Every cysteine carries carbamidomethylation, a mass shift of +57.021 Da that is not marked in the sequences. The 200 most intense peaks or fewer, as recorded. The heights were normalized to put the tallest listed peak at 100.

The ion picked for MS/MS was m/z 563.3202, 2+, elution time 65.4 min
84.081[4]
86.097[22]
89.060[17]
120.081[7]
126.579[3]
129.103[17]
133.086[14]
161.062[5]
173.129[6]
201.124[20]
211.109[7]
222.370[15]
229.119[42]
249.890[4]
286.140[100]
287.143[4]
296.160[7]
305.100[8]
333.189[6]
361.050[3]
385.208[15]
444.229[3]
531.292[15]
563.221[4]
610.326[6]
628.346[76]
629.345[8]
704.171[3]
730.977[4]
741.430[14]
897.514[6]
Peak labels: 84.081 -> K-NH3 immonium, 86.097 -> L/I immonium, 129.103 -> y1-H2O, 201.124 -> a2, 211.109 -> b2-H2O, 229.119 -> b2, 286.140 -> b3, 287.143 -> b3 iso1, 296.160 -> internal-PPT, 333.189 -> y2, 385.208 -> b4, 531.292 -> y4, 628.346 -> y5, 629.345 -> y5 iso1, 741.430 -> y6, 897.514 -> y8
Peptide matches: {"(+27.99)-TVGVLPPTWK": "probable, 90%"}
Modifications: formylation on the N-terminus
Chemical formula: C54H84N12O14
Mass error: +2.5 ppm
Intensity explained: 78%
Bond coverage: 6 of 9
Taxon: Sordaria macrospora

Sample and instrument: The sample analysed here came from Sordaria macrospora. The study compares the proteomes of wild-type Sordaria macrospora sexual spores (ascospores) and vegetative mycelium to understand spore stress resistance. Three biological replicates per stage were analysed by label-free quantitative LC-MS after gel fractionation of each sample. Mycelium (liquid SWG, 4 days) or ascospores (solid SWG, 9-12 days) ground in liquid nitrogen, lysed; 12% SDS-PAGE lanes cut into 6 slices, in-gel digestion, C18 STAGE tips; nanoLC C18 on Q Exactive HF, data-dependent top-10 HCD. enzyme=trypsin. These are HCD spectra acquired on Q Exactive HF.